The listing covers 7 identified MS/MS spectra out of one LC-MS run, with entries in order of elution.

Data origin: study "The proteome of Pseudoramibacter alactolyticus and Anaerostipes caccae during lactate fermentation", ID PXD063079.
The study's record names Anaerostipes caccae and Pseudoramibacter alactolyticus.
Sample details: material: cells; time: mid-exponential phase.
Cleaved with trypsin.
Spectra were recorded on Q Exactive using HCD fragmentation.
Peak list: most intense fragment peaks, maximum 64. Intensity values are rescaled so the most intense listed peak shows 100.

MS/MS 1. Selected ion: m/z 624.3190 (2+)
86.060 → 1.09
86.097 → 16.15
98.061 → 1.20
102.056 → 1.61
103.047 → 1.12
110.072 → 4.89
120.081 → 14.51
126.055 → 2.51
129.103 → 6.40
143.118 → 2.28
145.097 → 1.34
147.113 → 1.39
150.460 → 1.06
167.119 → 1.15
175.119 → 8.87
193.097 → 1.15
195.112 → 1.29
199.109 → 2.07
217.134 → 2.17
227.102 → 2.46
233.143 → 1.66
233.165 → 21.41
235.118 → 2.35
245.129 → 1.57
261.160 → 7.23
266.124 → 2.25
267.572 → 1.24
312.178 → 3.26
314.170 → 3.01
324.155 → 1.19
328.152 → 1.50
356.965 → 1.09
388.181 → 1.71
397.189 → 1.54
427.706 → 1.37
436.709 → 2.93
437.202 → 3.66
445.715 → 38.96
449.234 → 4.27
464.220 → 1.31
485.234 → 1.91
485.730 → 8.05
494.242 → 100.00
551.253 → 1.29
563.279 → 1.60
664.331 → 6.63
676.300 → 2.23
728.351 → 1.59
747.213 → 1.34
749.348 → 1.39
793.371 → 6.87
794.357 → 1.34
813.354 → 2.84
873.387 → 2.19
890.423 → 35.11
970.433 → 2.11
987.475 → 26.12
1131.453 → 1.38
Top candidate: IFPPETNHHR (very high, 99%)
Chemical formula: C56H82N18O15
Calculated mass: 1246.6207 Da
Explained intensity: 87%
Stretches of unproven order: I1-F2
Labelled peaks:
86.060 → 1.09 (?)
86.097 → 16.15 (imm L/I)
98.061 → 1.20 (?)
102.056 → 1.61 (imm E)
103.047 → 1.12 (?)
110.072 → 4.89 (imm H)
120.081 → 14.51 (imm F)
126.055 → 2.51 (?)
129.103 → 6.40 (?)
143.118 → 2.28 (?)
145.097 → 1.34 (?)
147.113 → 1.39 (?)
150.460 → 1.06 (?)
167.119 → 1.15 (int(PP-CO))
175.119 → 8.87 (y1)
193.097 → 1.15 (?)
195.112 → 1.29 (int(PP))
199.109 → 2.07 (int(PE-CO))
217.134 → 2.17 (int(FP-CO))
227.102 → 2.46 (int(PE))
233.143 → 1.66 (?)
233.165 → 21.41 (a2)
235.118 → 2.35 (?)
245.129 → 1.57 (int(FP))
261.160 → 7.23 (b2)
266.124 → 2.25 (?)
267.572 → 1.24 (?)
312.178 → 3.26 (y2)
314.170 → 3.01 (?)
324.155 → 1.19 (y5-NH3^2+)
328.152 → 1.50 (int(PET))
356.965 → 1.09 (?)
388.181 → 1.71 (y6-H2O^2+)
397.189 → 1.54 (y6^2+)
427.706 → 1.37 (?)
436.709 → 2.93 (y7-H2O^2+)
437.202 → 3.66 (y7-NH3^2+)
445.715 → 38.96 (y7^2+)
449.234 → 4.27 (y3)
464.220 → 1.31 (?)
485.234 → 1.91 (y8-H2O^2+)
485.730 → 8.05 (y8-NH3^2+)
494.242 → 100.00 (y8^2+)
551.253 → 1.29 (?)
563.279 → 1.60 (y4)
664.331 → 6.63 (y5)
676.300 → 2.23 (int(PPETNH))
728.351 → 1.59 (?)
747.213 → 1.34 (?)
749.348 → 1.39 (?)
793.371 → 6.87 (y6)
794.357 → 1.34 (?)
813.354 → 2.84 (?)
873.387 → 2.19 (?)
890.423 → 35.11 (y7)
970.433 → 2.11 (?)
987.475 → 26.12 (y8)
1131.453 → 1.38 (?)

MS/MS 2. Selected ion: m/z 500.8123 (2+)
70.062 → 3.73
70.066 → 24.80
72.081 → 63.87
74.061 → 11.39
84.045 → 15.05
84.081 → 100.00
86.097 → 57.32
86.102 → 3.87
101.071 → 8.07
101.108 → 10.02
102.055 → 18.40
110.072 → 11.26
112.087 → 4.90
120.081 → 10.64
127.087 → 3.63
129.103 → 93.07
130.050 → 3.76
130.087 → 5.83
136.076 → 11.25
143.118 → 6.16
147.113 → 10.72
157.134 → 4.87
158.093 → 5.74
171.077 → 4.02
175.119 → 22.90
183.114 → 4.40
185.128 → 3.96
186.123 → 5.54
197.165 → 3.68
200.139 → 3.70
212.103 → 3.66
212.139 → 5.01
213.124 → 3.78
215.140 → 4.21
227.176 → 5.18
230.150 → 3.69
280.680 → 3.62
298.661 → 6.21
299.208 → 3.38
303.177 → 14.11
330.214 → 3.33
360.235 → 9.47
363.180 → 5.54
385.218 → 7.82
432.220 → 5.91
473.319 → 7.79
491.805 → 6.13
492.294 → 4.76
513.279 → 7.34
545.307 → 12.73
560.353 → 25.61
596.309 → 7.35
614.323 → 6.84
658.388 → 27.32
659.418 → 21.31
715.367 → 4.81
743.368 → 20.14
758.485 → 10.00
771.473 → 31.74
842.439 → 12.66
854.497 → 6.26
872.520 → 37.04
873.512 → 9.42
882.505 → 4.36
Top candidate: KTILIEQR (very high, 99%)
Chemical formula: C44H81N13O13
Calculated mass: 999.6077 Da
Explained intensity: 46%
Stretches of unproven order: none
Labelled peaks:
70.062 → 3.73 (?)
70.066 → 24.80 (?)
72.081 → 63.87 (?)
74.061 → 11.39 (imm T)
84.045 → 15.05 (imm E-H2O)
84.081 → 100.00 (imm K-NH3)
86.097 → 57.32 (imm L/I)
86.102 → 3.87 (?)
101.071 → 8.07 (imm Q)
101.108 → 10.02 (a1)
102.055 → 18.40 (imm E)
110.072 → 11.26 (?)
112.087 → 4.90 (imm R-NH3)
120.081 → 10.64 (?)
127.087 → 3.63 (?)
129.103 → 93.07 (?)
130.050 → 3.76 (?)
130.087 → 5.83 (?)
136.076 → 11.25 (?)
143.118 → 6.16 (?)
147.113 → 10.72 (?)
157.134 → 4.87 (?)
158.093 → 5.74 (y1-NH3)
171.077 → 4.02 (?)
175.119 → 22.90 (y1)
183.114 → 4.40 (?)
185.128 → 3.96 (?)
186.123 → 5.54 (?)
197.165 → 3.68 (?)
200.139 → 3.70 (?)
212.103 → 3.66 (?)
212.139 → 5.01 (b2-H2O)
213.124 → 3.78 (b2-NH3)
215.140 → 4.21 (?)
227.176 → 5.18 (?)
230.150 → 3.69 (b2)
280.680 → 3.62 (?)
298.661 → 6.21 (?)
299.208 → 3.38 (?)
303.177 → 14.11 (y2)
330.214 → 3.33 (?)
360.235 → 9.47 (?)
363.180 → 5.54 (?)
385.218 → 7.82 (?)
432.220 → 5.91 (y3)
473.319 → 7.79 (?)
491.805 → 6.13 (p-H2O^2+)
492.294 → 4.76 (p-NH3^2+)
513.279 → 7.34 (?)
545.307 → 12.73 (y4)
560.353 → 25.61 (?)
596.309 → 7.35 (?)
614.323 → 6.84 (?)
658.388 → 27.32 (y5)
659.418 → 21.31 (?)
715.367 → 4.81 (?)
743.368 → 20.14 (?)
758.485 → 10.00 (?)
771.473 → 31.74 (y6)
842.439 → 12.66 (?)
854.497 → 6.26 (?)
872.520 → 37.04 (y7)
873.512 → 9.42 (?)
882.505 → 4.36 (?)
Probable second peptide in the scan: RVEQTEVVSIGKR (3+), giving y3 360.235, b3 385.218, y4 473.319, b4 513.279, y5 560.353, b5 614.323, y6 659.418, b6 743.368, y7 758.485, b7 842.439

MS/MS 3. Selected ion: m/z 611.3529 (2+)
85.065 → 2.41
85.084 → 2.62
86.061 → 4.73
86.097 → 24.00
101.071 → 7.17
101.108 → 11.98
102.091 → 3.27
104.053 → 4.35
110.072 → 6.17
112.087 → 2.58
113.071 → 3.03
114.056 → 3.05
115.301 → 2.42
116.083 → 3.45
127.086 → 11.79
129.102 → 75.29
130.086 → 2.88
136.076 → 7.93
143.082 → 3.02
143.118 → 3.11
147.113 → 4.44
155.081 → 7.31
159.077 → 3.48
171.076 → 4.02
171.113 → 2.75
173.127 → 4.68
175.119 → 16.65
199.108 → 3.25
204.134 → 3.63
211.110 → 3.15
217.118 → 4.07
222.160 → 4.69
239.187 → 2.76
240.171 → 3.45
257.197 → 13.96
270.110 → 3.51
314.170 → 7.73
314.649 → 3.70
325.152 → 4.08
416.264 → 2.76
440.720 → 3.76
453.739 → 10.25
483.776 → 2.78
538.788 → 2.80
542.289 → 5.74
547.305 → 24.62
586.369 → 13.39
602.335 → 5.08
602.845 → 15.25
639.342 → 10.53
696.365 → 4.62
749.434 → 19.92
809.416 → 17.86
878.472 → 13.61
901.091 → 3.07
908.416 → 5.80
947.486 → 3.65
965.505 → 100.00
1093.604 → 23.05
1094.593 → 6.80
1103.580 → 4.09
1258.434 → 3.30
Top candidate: KKSEYGLQLR (very high, 99%)
Chemical formula: C54H92N16O16
Calculated mass: 1220.6877 Da
Explained intensity: 54%
Stretches of unproven order: G6-L7, Q8-L9
Labelled peaks:
85.065 → 2.41 (?)
85.084 → 2.62 (?)
86.061 → 4.73 (?)
86.097 → 24.00 (imm L/I)
101.071 → 7.17 (imm Q)
101.108 → 11.98 (a1)
102.091 → 3.27 (?)
104.053 → 4.35 (?)
110.072 → 6.17 (?)
112.087 → 2.58 (imm R-NH3)
113.071 → 3.03 (?)
114.056 → 3.05 (?)
115.301 → 2.42 (?)
116.083 → 3.45 (?)
127.086 → 11.79 (?)
129.102 → 75.29 (?)
130.086 → 2.88 (?)
136.076 → 7.93 (imm Y)
143.082 → 3.02 (?)
143.118 → 3.11 (int(GL-CO))
147.113 → 4.44 (?)
155.081 → 7.31 (?)
159.077 → 3.48 (?)
171.076 → 4.02 (?)
171.113 → 2.75 (int(GL))
173.127 → 4.68 (?)
175.119 → 16.65 (y1)
199.108 → 3.25 (?)
204.134 → 3.63 (?)
211.110 → 3.15 (?)
217.118 → 4.07 (?)
222.160 → 4.69 (?)
239.187 → 2.76 (b2-H2O)
240.171 → 3.45 (b2-NH3)
257.197 → 13.96 (b2)
270.110 → 3.51 (?)
314.170 → 7.73 (?)
314.649 → 3.70 (?)
325.152 → 4.08 (?)
416.264 → 2.76 (y3)
440.720 → 3.76 (?)
453.739 → 10.25 (?)
483.776 → 2.78 (?)
538.788 → 2.80 (y9-NH3^2+)
542.289 → 5.74 (?)
547.305 → 24.62 (y9^2+)
586.369 → 13.39 (y5)
602.335 → 5.08 (?)
602.845 → 15.25 (p-NH3^2+)
639.342 → 10.53 (?)
696.365 → 4.62 (?)
749.434 → 19.92 (y6)
809.416 → 17.86 (?)
878.472 → 13.61 (y7)
901.091 → 3.07 (?)
908.416 → 5.80 (?)
947.486 → 3.65 (y8-H2O)
965.505 → 100.00 (y8)
1093.604 → 23.05 (y9)
1094.593 → 6.80 (?)
1103.580 → 4.09 (?)
1258.434 → 3.30 (?)

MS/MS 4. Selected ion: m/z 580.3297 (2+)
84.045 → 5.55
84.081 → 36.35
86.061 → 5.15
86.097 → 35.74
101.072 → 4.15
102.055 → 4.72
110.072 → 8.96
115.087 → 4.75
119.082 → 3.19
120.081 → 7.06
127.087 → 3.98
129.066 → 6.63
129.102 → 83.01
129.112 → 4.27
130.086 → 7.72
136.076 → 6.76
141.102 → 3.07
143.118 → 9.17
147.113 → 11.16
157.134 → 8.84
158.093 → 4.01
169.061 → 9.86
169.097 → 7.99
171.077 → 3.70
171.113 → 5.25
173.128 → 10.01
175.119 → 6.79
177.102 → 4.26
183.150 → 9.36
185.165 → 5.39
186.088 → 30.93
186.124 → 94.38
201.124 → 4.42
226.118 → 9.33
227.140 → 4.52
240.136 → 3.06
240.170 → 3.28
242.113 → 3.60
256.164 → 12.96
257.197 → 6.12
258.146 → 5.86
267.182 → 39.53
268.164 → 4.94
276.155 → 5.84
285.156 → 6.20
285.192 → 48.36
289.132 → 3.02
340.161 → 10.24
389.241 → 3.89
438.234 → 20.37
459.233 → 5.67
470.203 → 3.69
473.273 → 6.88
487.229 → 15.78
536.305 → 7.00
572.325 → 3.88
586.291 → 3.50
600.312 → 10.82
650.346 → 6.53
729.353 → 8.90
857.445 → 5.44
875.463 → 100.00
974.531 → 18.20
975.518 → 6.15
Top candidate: GKVPQNFIEK (very high, 99%)
Chemical formula: C53H86N14O15
Calculated mass: 1158.6397 Da
Explained intensity: 74%
Stretches of unproven order: G1-K2, P4-Q5
Labelled peaks:
84.045 → 5.55 (imm E-H2O)
84.081 → 36.35 (imm K-NH3)
86.061 → 5.15 (?)
86.097 → 35.74 (imm L/I)
101.072 → 4.15 (imm Q)
102.055 → 4.72 (imm E)
110.072 → 8.96 (?)
115.087 → 4.75 (?)
119.082 → 3.19 (?)
120.081 → 7.06 (imm F)
127.087 → 3.98 (?)
129.066 → 6.63 (?)
129.102 → 83.01 (y1-H2O)
129.112 → 4.27 (?)
130.086 → 7.72 (y1-NH3)
136.076 → 6.76 (?)
141.102 → 3.07 (?)
143.118 → 9.17 (?)
147.113 → 11.16 (y1)
157.134 → 8.84 (?)
158.093 → 4.01 (?)
169.061 → 9.86 (?)
169.097 → 7.99 (b2-NH3)
171.077 → 3.70 (?)
171.113 → 5.25 (?)
173.128 → 10.01 (?)
175.119 → 6.79 (?)
177.102 → 4.26 (?)
183.150 → 9.36 (?)
185.165 → 5.39 (?)
186.088 → 30.93 (?)
186.124 → 94.38 (b2)
201.124 → 4.42 (?)
226.118 → 9.33 (int(PQ))
227.140 → 4.52 (?)
240.136 → 3.06 (?)
240.170 → 3.28 (?)
242.113 → 3.60 (?)
256.164 → 12.96 (?)
257.197 → 6.12 (a3)
258.146 → 5.86 (y2-H2O)
267.182 → 39.53 (b3-H2O)
268.164 → 4.94 (b3-NH3)
276.155 → 5.84 (y2)
285.156 → 6.20 (?)
285.192 → 48.36 (b3)
289.132 → 3.02 (?)
340.161 → 10.24 (int(PQN))
389.241 → 3.89 (y3)
438.234 → 20.37 (y7^2+)
459.233 → 5.67 (?)
470.203 → 3.69 (?)
473.273 → 6.88 (?)
487.229 → 15.78 (int(PQNF))
536.305 → 7.00 (y4)
572.325 → 3.88 (?)
586.291 → 3.50 (?)
600.312 → 10.82 (int(PQNFI))
650.346 → 6.53 (y5)
729.353 → 8.90 (int(PQNFIE))
857.445 → 5.44 (y7-H2O)
875.463 → 100.00 (y7)
974.531 → 18.20 (y8)
975.518 → 6.15 (?)

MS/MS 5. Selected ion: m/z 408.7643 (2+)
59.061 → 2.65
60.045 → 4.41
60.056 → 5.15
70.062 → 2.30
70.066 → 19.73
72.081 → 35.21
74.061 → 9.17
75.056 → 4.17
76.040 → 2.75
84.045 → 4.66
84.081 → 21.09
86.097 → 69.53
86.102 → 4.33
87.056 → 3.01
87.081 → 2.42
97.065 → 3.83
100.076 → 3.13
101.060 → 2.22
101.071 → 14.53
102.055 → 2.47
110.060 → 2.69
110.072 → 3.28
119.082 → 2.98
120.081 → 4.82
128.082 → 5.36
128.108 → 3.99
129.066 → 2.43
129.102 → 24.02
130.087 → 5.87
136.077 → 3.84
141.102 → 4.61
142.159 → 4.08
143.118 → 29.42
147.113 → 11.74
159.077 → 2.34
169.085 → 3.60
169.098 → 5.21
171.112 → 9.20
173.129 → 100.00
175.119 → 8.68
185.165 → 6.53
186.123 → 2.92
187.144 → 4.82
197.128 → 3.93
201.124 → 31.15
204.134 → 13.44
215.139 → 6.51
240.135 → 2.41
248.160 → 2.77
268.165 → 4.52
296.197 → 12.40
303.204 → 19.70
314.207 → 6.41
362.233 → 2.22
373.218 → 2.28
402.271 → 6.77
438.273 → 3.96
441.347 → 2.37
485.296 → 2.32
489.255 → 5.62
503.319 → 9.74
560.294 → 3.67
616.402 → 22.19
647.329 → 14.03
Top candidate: TVITVVGK (very high, 99%)
Chemical formula: C37H69N9O11
Calculated mass: 815.5117 Da
Explained intensity: 64%
Stretches of unproven order: T1-V2
Labelled peaks:
59.061 → 2.65 (?)
60.045 → 4.41 (?)
60.056 → 5.15 (?)
70.062 → 2.30 (?)
70.066 → 19.73 (?)
72.081 → 35.21 (imm V)
74.061 → 9.17 (a1)
75.056 → 4.17 (?)
76.040 → 2.75 (?)
84.045 → 4.66 (?)
84.081 → 21.09 (imm K-NH3)
86.097 → 69.53 (imm L/I)
86.102 → 4.33 (?)
87.056 → 3.01 (?)
87.081 → 2.42 (?)
97.065 → 3.83 (?)
100.076 → 3.13 (?)
101.060 → 2.22 (?)
101.071 → 14.53 (?)
102.055 → 2.47 (?)
110.060 → 2.69 (?)
110.072 → 3.28 (?)
119.082 → 2.98 (?)
120.081 → 4.82 (?)
128.082 → 5.36 (?)
128.108 → 3.99 (?)
129.066 → 2.43 (?)
129.102 → 24.02 (y1-H2O)
130.087 → 5.87 (y1-NH3)
136.077 → 3.84 (?)
141.102 → 4.61 (?)
142.159 → 4.08 (?)
143.118 → 29.42 (?)
147.113 → 11.74 (y1)
159.077 → 2.34 (?)
169.085 → 3.60 (?)
169.098 → 5.21 (?)
171.112 → 9.20 (?)
173.129 → 100.00 (a2)
175.119 → 8.68 (?)
185.165 → 6.53 (?)
186.123 → 2.92 (y2-H2O)
187.144 → 4.82 (int(IT-CO))
197.128 → 3.93 (int(IT-H2O))
201.124 → 31.15 (b2)
204.134 → 13.44 (y2)
215.139 → 6.51 (int(IT))
240.135 → 2.41 (?)
248.160 → 2.77 (?)
268.165 → 4.52 (?)
296.197 → 12.40 (b3-H2O)
303.204 → 19.70 (y3)
314.207 → 6.41 (b3)
362.233 → 2.22 (?)
373.218 → 2.28 (?)
402.271 → 6.77 (y4)
438.273 → 3.96 (?)
441.347 → 2.37 (?)
485.296 → 2.32 (?)
489.255 → 5.62 (?)
503.319 → 9.74 (y5)
560.294 → 3.67 (?)
616.402 → 22.19 (y6)
647.329 → 14.03 (?)

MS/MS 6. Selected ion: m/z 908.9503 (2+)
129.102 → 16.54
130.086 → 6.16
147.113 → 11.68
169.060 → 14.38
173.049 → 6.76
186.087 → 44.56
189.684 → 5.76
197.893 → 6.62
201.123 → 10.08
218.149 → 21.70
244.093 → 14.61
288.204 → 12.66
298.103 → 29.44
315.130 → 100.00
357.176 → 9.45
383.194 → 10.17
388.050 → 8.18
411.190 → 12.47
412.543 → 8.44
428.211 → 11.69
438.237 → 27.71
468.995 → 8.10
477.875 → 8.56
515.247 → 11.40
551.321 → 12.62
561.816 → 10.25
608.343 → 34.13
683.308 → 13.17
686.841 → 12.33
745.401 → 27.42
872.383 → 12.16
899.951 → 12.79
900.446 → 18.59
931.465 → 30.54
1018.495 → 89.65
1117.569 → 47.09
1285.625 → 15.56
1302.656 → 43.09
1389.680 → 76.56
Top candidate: ANELSGQVSGEHGIGYAK (very high, 99%)
Chemical formula: C77H121N23O28
Calculated mass: 1815.8751 Da
Explained intensity: 89%
Stretches of unproven order: A1-N2, G6-Q7, G10-E11, G15-Y16
Labelled peaks:
129.102 → 16.54 (y1-H2O)
130.086 → 6.16 (y1-NH3)
147.113 → 11.68 (y1)
169.060 → 14.38 (b2-NH3)
173.049 → 6.76 (?)
186.087 → 44.56 (b2)
189.684 → 5.76 (?)
197.893 → 6.62 (?)
201.123 → 10.08 (y2-NH3)
218.149 → 21.70 (y2)
244.093 → 14.61 (int(NE))
288.204 → 12.66 (?)
298.103 → 29.44 (b3-NH3)
315.130 → 100.00 (b3)
357.176 → 9.45 (int(NEL))
383.194 → 10.17 (?)
388.050 → 8.18 (?)
411.190 → 12.47 (b4-NH3)
412.543 → 8.44 (?)
428.211 → 11.69 (b4)
438.237 → 27.71 (y4)
468.995 → 8.10 (?)
477.875 → 8.56 (?)
515.247 → 11.40 (b5)
551.321 → 12.62 (y5)
561.816 → 10.25 (?)
608.343 → 34.13 (y6)
683.308 → 13.17 (b7-NH3)
686.841 → 12.33 (y14-NH3^2+)
745.401 → 27.42 (y7)
872.383 → 12.16 (?)
899.951 → 12.79 (p-H2O^2+)
900.446 → 18.59 (p-NH3^2+)
931.465 → 30.54 (y9)
1018.495 → 89.65 (y10)
1117.569 → 47.09 (y11)
1285.625 → 15.56 (y13-NH3)
1302.656 → 43.09 (y13)
1389.680 → 76.56 (y14)

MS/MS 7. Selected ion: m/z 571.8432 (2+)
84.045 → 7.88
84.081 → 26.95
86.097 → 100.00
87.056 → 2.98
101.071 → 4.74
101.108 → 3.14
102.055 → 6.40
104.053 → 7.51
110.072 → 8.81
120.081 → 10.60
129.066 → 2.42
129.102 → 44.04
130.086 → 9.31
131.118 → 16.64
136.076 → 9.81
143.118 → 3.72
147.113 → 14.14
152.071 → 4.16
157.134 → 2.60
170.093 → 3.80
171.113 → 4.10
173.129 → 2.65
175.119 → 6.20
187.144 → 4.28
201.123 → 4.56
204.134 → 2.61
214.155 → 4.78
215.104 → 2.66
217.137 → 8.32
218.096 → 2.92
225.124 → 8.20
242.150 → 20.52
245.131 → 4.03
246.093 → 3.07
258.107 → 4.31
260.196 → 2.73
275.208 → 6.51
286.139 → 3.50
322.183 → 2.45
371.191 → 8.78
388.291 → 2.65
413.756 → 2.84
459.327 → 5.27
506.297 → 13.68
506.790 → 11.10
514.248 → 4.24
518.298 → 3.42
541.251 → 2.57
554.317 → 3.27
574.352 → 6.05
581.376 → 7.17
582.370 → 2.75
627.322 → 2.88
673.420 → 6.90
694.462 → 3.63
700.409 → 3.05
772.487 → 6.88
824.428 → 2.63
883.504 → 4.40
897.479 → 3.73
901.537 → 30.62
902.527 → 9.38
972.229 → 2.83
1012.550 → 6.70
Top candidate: IQEVVDALKK (very high, 99%)
Chemical formula: C51H91N13O16
Calculated mass: 1141.6707 Da
Explained intensity: 67%
Stretches of unproven order: I1-Q2
Labelled peaks:
84.045 → 7.88 (imm E-H2O)
84.081 → 26.95 (imm K-NH3)
86.097 → 100.00 (imm L/I)
87.056 → 2.98 (?)
101.071 → 4.74 (imm Q)
101.108 → 3.14 (imm K)
102.055 → 6.40 (imm E)
104.053 → 7.51 (?)
110.072 → 8.81 (?)
120.081 → 10.60 (?)
129.066 → 2.42 (?)
129.102 → 44.04 (y1-H2O)
130.086 → 9.31 (y1-NH3)
131.118 → 16.64 (?)
136.076 → 9.81 (?)
143.118 → 3.72 (?)
147.113 → 14.14 (y1)
152.071 → 4.16 (?)
157.134 → 2.60 (?)
170.093 → 3.80 (?)
171.113 → 4.10 (?)
173.129 → 2.65 (?)
175.119 → 6.20 (?)
187.144 → 4.28 (?)
201.123 → 4.56 (?)
204.134 → 2.61 (?)
214.155 → 4.78 (a2)
215.104 → 2.66 (?)
217.137 → 8.32 (?)
218.096 → 2.92 (?)
225.124 → 8.20 (b2-NH3)
242.150 → 20.52 (b2)
245.131 → 4.03 (?)
246.093 → 3.07 (?)
258.107 → 4.31 (int(QE))
260.196 → 2.73 (?)
275.208 → 6.51 (y2)
286.139 → 3.50 (int(VDA))
322.183 → 2.45 (?)
371.191 → 8.78 (b3)
388.291 → 2.65 (y3)
413.756 → 2.84 (?)
459.327 → 5.27 (y4)
506.297 → 13.68 (y9-H2O^2+)
506.790 → 11.10 (y9-NH3^2+)
514.248 → 4.24 (?)
518.298 → 3.42 (?)
541.251 → 2.57 (?)
554.317 → 3.27 (?)
574.352 → 6.05 (y5)
581.376 → 7.17 (?)
582.370 → 2.75 (?)
627.322 → 2.88 (?)
673.420 → 6.90 (y6)
694.462 → 3.63 (?)
700.409 → 3.05 (?)
772.487 → 6.88 (y7)
824.428 → 2.63 (?)
883.504 → 4.40 (?)
897.479 → 3.73 (?)
901.537 → 30.62 (y8)
902.527 → 9.38 (?)
972.229 → 2.83 (?)
1012.550 → 6.70 (y9-NH3)